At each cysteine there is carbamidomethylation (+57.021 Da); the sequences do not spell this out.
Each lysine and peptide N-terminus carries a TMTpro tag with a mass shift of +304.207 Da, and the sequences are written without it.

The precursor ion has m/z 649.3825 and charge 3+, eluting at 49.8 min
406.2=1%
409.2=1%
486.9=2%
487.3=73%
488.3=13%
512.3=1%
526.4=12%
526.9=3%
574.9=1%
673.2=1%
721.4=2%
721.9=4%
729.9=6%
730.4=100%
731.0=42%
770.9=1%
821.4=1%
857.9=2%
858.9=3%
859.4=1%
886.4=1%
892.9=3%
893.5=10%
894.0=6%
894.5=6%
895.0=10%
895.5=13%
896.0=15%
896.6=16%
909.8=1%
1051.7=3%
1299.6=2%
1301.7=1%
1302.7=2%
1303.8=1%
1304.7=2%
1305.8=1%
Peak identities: 487.3 -> y5 | 895.5 -> y9 | 1051.7 -> b4 | 526.4 -> b4^2 | 730.4 -> b8^2 | 488.3 -> y5 M+1
Proposed peptide: TVNKPPVDPASGR [99%]
Modified residues: only the fixed ones
Calculated monoisotopic mass: 1945.1242 Da
Mass error: +0.8 ppm
Share of listed intensity explained: 59%
Backbone bonds with an ion: 2 of 12
Organism: Streptomyces formicae
Neutral mass: 1945.126 Da
Residues the ladder does not order: T1-K4, P5-D8, P9-R13

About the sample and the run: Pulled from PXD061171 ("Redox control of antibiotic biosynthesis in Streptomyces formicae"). The biological source of the sample is Streptomyces formicae. Experimental condition: material: whole-cell biomass; medium: SFM agar; time: 5 days growth. The protease here was trypsin. Instrument and fragmentation method: Orbitrap Eclipse, CID. The fragment scans are low resolution (about ±0.5 m/z).